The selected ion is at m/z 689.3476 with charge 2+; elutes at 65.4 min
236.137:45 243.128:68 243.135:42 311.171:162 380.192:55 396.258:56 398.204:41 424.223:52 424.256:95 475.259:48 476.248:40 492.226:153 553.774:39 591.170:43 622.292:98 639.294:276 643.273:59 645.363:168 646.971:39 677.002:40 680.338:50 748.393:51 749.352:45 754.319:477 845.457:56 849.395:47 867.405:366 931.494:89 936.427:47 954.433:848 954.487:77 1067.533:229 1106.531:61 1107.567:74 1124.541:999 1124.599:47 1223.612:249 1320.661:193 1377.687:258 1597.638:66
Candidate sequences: {"GPVGLSIDFDTEK": 0.99}
Modified residues: none
Formula: C61H96N14O22
Theoretical neutral mass: 1376.6824 Da
Share of listed intensity explained: 78%
Cleavages seen: 9 of 12
Neutral mass: 1376.681 Da
Stretches of unproven order: D10-K13
What each peak is:
236.137  b3-H2O
311.171  b4
396.258  a5
424.256  b5
492.226  y4
553.774  y10-H2O^2
639.294  y5
680.338  precursor-H2O^2
754.319  y6
849.395  y7-H2O
867.405  y7
936.427  y8-H2O
954.433  y8
1067.533  y9
1106.531  y10-H2O
1124.541  y10
1223.612  y11
1320.661  y12
1377.687  precursor

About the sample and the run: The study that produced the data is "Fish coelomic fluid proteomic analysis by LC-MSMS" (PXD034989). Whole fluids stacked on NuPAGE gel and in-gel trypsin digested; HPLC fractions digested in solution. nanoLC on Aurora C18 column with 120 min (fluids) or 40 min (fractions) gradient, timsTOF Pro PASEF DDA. Proteins were digested with trypsin. Instrument of acquisition: timsTOF Pro.